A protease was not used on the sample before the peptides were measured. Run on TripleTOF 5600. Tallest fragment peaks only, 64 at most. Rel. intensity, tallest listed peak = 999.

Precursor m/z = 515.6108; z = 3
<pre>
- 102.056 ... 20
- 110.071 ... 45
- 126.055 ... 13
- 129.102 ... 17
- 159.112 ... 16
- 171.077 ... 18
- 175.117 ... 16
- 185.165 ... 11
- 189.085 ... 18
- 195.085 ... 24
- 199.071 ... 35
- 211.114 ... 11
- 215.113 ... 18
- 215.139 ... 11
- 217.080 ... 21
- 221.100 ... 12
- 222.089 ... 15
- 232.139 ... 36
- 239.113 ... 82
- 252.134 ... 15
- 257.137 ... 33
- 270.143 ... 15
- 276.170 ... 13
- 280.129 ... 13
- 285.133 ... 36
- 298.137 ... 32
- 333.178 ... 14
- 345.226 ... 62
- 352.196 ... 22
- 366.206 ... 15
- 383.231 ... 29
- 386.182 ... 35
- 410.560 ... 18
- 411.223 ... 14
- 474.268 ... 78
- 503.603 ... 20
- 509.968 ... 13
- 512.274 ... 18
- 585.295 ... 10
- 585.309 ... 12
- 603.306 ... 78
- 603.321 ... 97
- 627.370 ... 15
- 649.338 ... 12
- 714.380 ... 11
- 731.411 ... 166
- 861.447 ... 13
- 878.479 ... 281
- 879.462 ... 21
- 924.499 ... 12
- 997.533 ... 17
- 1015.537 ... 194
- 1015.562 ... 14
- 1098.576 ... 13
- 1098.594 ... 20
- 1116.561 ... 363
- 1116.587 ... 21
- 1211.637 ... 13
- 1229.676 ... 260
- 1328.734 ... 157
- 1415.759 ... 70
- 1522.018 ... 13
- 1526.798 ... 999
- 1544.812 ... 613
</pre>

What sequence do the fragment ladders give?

The precursor at m/z 515.6108 with charge 3+ has a neutral mass of 1543.811 Da.

y ladder as read from the C-terminus, with water plus a proton (19.018) as the base:
y1 175.117: +156.099 = R
y2 232.139: +57.022 = G
y3 345.226: +113.087 = L/I
y4 474.268: +129.042 = E
y5 603.306: +129.038 = E
y6 731.411: +128.105 = K
y7 878.479: +147.068 = F
y8 1015.537: +137.058 = H
y9 1116.587: +101.050 = T
y10 1229.676: +113.089 = L/I
y11 1328.734: +99.058 = V
y12 1415.759: +87.025 = S
Difference between MH+ and the last y ion: 129.06 = E

The peptide in the match is ESVITHFKEEIGR, at 1543.799 Da by calculation. The masses do not tell L from I, so that choice is not read from the ladders.

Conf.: very strong
Assigned peaks: 175.117: y1, 232.139: y2, 345.226: y3, 474.268: y4, 603.306: y5, 731.411: y6, 366.206: y6 2+, 878.479: y7, 1015.537: y8, 1116.587: y9, 1229.676: y10, 410.560: y10 3+, 1328.734: y11, 1415.759: y12, 217.080: b2, 215.113: y2-NH3, 585.295: y5-H2O, 714.380: y6-NH3, 861.447: y7-NH3, 997.533: y8-H2O, 1098.576: y9-H2O, 1211.637: y10-H2O, 199.071: b2-H2O, 298.137: b3-H2O, 411.223: b4-H2O, 512.274: b5-H2O, 649.338: b6-H2O, 924.499: b8-H2O, 102.056: a1, 189.085: a2, 1544.812: p, 352.196: internal-ITH, 386.182: internal-THF, 110.071: imm. H